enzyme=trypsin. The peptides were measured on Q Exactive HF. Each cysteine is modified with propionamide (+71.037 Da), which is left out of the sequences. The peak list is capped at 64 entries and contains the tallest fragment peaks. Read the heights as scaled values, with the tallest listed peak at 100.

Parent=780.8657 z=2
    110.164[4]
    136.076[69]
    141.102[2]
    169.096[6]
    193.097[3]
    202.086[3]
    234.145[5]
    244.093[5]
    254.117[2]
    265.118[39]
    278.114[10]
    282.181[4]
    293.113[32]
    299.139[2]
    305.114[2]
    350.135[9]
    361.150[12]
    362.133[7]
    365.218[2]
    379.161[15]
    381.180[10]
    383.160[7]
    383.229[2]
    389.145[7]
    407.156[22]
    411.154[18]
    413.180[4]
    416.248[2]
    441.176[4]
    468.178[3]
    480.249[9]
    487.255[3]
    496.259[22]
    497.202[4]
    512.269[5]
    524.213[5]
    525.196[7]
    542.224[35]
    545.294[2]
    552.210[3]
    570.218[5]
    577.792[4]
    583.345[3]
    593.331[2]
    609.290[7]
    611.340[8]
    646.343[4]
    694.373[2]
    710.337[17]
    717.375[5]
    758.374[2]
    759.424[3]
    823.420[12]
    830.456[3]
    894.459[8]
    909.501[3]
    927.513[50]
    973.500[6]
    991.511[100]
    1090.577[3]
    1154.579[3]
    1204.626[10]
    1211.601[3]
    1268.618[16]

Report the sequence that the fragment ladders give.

The uncharged mass of the precursor at m/z 780.8657 (2+) is 1559.717 Da.

Stepping through the y ions from the C-terminus, beginning from water plus a proton (19.018):
y2 234.145: +215.127 = a gap (could be K + S, in either order)
y3 381.180: +147.035 = M(+15.99)
y4 480.249: +99.069 = V
y5 609.290: +129.041 = E
y6 710.337: +101.047 = T
y7 823.420: +113.083 = L/I
y8 894.459: +71.039 = A
y9 991.511: +97.052 = P
y10 1154.579: +163.068 = Y
y11 1211.601: +57.022 = G
y12 1268.618: +57.017 = G
Spacing between the final y ion and MH+: 292.11 = a gap (could be E + Y, in either order)

The b series is read from the N-terminus and starts from a proton (1.007):
b2 293.113: +292.106 = a gap (could be E + Y, in either order)
b3 350.135: +57.022 = G
b4 407.156: +57.021 = G
b5 570.218: +163.062 = Y

Putting the steps together: [292.106 Da]GGYPALTEVM(+15.99)[215.127 Da]. This is not a full sequence. Mass does not tell L from I, so L stands for either.

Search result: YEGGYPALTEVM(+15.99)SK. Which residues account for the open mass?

YE accounts for the 292.106 gap (calc. 292.106).
SK accounts for the 215.127 gap (calc. 215.127).
The peptide's calculated mass is 1559.718 Da.

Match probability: 0.99
Identified fragments:
Imm-Y: 136.08
PA-CO internal: 141.10
PA internal: 169.10
y(2): 234.15
EGG internal: 244.09
a(2): 265.12
GGY internal: 278.11
PAL internal: 282.18
b(2): 293.11
b(3): 350.14
a(4): 379.16
y(3): 381.18
PALT internal: 383.23
b(4)-H2O: 389.15
b(4): 407.16
y(4)-CH4SO: 416.25
y(4): 480.25
y(9)-H2O^2: 487.26
y(9)^2: 496.26
PALTE internal: 512.27
a(5): 542.22
y(5)-CH4SO: 545.29
b(5)-H2O: 552.21
b(5): 570.22
y(10)^2: 577.79
y(5): 609.29
PALTEV internal: 611.34
y(6)-CH4SO: 646.34
y(6): 710.34
y(7)-CH4SO: 759.42
y(7): 823.42
y(8)-CH4SO: 830.46
y(8): 894.46
y(9)-CH4SO: 927.51
y(9)-H2O: 973.50
y(9): 991.51
y(10)-CH4SO: 1090.58
y(10): 1154.58
y(12)-CH4SO: 1204.63
y(11): 1211.60
y(12): 1268.62